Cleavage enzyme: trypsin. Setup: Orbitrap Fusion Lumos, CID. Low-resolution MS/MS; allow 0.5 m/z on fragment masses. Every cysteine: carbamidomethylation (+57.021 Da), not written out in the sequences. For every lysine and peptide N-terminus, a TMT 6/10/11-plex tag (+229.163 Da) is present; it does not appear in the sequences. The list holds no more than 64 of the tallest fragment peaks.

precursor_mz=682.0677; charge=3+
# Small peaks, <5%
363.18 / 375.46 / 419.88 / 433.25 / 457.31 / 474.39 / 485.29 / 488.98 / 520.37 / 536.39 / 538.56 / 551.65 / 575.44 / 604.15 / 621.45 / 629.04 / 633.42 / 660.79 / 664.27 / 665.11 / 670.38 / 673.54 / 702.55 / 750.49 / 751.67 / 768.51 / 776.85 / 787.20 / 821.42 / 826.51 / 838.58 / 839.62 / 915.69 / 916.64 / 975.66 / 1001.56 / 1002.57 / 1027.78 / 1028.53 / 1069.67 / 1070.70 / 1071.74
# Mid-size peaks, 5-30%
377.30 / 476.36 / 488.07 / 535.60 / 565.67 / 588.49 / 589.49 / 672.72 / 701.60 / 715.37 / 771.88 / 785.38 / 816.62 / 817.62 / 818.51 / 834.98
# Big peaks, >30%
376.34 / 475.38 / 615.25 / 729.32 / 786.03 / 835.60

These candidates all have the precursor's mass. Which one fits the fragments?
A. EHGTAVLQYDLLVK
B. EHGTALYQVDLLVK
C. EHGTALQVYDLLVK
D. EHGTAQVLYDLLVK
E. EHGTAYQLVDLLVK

Best fit: B
Counting the matched b and y ions gives 12 for A, 18 for B, 15 for C, 13 for D and 15 for E.

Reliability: firm
Peak identities: 729.32 is b11++ | 475.38 is y2 | 376.34 is y1 | 615.25 is b9++ | 565.67 is b8++ | 672.72 is b10++ | 588.49 is y3 | 785.38 is b12++ | 476.36 is y2 13C | 816.62 is y5 | 589.49 is y3 13C | 377.30 is y1 13C | 701.60 is y4 | 915.69 is y6 | 916.64 is y6 13C | 838.58 is b6 | 1001.56 is b7